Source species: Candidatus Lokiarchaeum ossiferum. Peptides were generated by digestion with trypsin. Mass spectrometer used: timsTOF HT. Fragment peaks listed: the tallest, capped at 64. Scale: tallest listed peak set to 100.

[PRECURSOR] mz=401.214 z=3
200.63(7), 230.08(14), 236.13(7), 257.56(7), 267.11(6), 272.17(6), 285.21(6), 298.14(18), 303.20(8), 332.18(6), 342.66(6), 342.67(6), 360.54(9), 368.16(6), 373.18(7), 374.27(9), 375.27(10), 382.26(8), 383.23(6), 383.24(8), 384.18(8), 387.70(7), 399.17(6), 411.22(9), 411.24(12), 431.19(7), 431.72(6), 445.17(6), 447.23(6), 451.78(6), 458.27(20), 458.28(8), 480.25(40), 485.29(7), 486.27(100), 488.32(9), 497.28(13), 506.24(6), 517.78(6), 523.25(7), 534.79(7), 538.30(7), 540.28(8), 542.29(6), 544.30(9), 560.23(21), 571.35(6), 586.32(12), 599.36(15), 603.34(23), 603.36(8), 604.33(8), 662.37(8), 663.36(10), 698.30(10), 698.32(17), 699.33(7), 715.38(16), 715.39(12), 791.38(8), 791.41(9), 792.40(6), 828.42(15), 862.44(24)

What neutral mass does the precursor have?
1200.620 Da, i.e. (m/z − 1.00728) × 3.

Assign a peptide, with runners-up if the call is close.
NKPAEFDPRK (high)

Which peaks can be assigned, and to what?
382.26 is y3-H2O | 383.24 is y3-NH3 | 411.24 is b4 | 431.72 is y7²⁺ | 480.25 is y8²⁺ | 497.28 is y4-H2O | 523.25 is b5-NH3 | 540.28 is b5 | 544.30 is y9²⁺ | 560.23 is internal PAEFD | 662.37 is y5 | 791.41 is y6 | 862.44 is y7

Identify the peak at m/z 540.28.
Peak at m/z 540.28, assigned b5: the first 5 residues (NKPAE), charge 1+.